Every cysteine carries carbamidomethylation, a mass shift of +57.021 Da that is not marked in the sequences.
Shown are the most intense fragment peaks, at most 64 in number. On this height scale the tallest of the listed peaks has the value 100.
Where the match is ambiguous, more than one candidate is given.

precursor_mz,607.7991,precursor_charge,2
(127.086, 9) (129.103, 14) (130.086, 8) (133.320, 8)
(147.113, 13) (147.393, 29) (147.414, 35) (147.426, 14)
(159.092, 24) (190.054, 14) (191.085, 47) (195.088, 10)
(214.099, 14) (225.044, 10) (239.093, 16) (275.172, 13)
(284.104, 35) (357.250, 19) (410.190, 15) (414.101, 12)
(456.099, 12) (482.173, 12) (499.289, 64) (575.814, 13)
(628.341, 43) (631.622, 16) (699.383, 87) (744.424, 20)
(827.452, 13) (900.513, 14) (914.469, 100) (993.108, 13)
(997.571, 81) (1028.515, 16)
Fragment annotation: 159.092 immonium W, 284.104 b2-NH3, 628.341 y6, 699.383 y7, 827.452 y8, 914.469 y9, 1028.515 y10
Ranked matches:
  WNSQAGVEAPR: 99%
Formula: C52H79N17O17; Theoretical neutral mass: 1213.5840 Da; Mass error: -0.3 ppm; Explained intensity: 37%; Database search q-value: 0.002; Residues the ladder does not order: G6-R11

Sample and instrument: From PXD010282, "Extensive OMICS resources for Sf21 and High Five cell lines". Species in the dataset: Spodoptera frugiperda and Trichoplusia ni. Recorded for this sample: strain: High Five; material: cells; extract: tryptic peptides, high pH reversed-phase prefractionated; method: MaxQuant Andromeda peak list, HCD FTMS. Enzymatic digestion was performed using trypsin. The software merged each recognised isotope cluster into one peak at charge 1.